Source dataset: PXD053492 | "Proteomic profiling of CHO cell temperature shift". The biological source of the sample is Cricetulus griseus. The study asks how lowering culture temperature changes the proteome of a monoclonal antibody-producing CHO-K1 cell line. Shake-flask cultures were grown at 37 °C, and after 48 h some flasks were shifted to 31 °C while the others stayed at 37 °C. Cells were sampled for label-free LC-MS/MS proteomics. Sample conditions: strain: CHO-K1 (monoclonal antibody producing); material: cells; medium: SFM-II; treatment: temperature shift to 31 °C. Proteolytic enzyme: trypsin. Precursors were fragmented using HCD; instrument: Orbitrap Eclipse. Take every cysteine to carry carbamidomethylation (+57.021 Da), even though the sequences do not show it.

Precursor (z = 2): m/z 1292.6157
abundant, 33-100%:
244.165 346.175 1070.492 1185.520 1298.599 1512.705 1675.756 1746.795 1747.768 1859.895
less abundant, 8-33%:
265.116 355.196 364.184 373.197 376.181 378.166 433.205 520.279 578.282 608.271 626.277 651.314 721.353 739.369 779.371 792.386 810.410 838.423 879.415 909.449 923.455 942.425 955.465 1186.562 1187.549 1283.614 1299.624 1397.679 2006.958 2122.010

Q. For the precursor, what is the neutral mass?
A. The expression (m/z − 1.00728) × 2 evaluates to 2583.217 Da.

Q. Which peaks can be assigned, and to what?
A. 244.165 is y2, 265.116 is internal TY, 346.175 is b3-H2O, 355.196 is y3-H2O, 364.184 is b3, 378.166 is internal YVD, 520.279 is y4, 578.282 is b5, 651.314 is y5, 779.371 is y6, 838.423 is b7, 942.425 is y7, 1070.492 is y8, 1185.520 is y9, 1187.549 is b10, 1283.614 is precursor-H2O²⁺, 1298.599 is y10, 1397.679 is y11, 1512.705 is y12, 1675.756 is y13, 1746.795 is y14, 1859.895 is y15, 2006.958 is y16, 2122.010 is y17

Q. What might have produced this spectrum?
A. VTYVDFLAYDVLDQYQMFEPK
Est. probability: 99%
Not ruled out: nothing close